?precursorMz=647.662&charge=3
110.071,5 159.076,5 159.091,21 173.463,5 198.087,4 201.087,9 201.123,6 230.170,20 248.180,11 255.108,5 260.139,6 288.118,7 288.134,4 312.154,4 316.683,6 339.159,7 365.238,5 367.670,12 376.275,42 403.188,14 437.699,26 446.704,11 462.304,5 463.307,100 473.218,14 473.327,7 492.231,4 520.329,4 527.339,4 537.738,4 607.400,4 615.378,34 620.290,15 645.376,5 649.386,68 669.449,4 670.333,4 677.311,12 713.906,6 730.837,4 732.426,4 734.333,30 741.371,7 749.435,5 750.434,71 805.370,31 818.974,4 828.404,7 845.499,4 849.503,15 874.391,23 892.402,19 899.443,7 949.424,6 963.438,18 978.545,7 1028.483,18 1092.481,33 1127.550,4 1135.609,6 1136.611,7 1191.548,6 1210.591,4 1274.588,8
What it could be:
1. (+229.16)-M(+15.99)DGAGGASAEVTWSK(+229.16) (prob. 99%)
Mods: a TMT 6/10/11-plex tag on the N-terminus, oxidation on M1 and a TMT 6/10/11-plex tag on K15
Molecular formula: C77[13C]8H135N19[15N]2O28S
Calculated mass: 1939.9715 Da
Intensity explained: 74%
Measured neutral mass: 1939.964 Da
Identified fragments:
110.071,5(none) 159.076,5(internal AS) 159.091,21(imm(W)) 173.463,5(none) 198.087,4(none) 201.087,9(internal AE) 201.123,6(internal VT) 230.170,20(tag ion) 248.180,11(none) 255.108,5(none) 260.139,6(internal TW-CO) 288.118,7(internal SAE) 288.134,4(internal TW) 312.154,4(none) 316.683,6(y3-NH3^2+) 339.159,7(none) 365.238,5(none) 367.670,12(none) 376.275,42(y1) 403.188,14(none) 437.699,26(none) 446.704,11(none) 462.304,5(none) 463.307,100(y2) 473.218,14(none) 473.327,7(none) 492.231,4(b2) 520.329,4(none) 527.339,4(none) 537.738,4(none) 607.400,4(none) 615.378,34(none) 620.290,15(b4) 645.376,5(none) 649.386,68(y3) 669.449,4(none) 670.333,4(b6-CH4SO) 677.311,12(b5) 713.906,6(none) 730.837,4(none) 732.426,4(y4-H2O) 734.333,30(b6) 741.371,7(b7-CH4SO) 749.435,5(none) 750.434,71(y4) 805.370,31(b7) 818.974,4(none) 828.404,7(b8-CH4SO) 845.499,4(none) 849.503,15(y5) 874.391,23(b8-H2O) 892.402,19(b8) 899.443,7(b9-CH4SO) 949.424,6(none) 963.438,18(b9) 978.545,7(y6) 1028.483,18(b10-CH4SO) 1092.481,33(b10) 1127.550,4(b11-CH4SO) 1135.609,6(none) 1136.611,7(y8) 1191.548,6(b11) 1210.591,4(none) 1274.588,8(b12-H2O)

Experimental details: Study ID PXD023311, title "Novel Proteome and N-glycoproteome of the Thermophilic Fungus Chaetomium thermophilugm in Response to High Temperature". The sample is from Thermochaetoides thermophila. Proteins were cut into peptides with trypsin. Fragmentation by HCD; spectra measured on Q Exactive Plus.